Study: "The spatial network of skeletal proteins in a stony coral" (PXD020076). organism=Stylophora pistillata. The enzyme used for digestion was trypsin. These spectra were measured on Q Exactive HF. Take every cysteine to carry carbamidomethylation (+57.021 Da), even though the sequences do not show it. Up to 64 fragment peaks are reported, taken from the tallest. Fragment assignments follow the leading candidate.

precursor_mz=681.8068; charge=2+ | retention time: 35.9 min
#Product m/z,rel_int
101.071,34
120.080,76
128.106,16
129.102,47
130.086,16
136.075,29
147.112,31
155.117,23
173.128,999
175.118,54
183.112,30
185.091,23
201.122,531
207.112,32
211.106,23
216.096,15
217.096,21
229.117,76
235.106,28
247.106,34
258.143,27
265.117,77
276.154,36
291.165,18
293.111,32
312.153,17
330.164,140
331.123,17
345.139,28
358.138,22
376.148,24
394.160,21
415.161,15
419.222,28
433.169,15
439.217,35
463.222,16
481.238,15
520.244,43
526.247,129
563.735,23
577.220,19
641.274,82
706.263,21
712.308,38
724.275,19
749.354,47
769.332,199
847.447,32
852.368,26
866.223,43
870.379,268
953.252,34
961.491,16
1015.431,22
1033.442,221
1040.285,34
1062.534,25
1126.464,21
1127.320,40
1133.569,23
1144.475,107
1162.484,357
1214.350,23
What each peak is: no assignments
Peptide call: no peptide assigned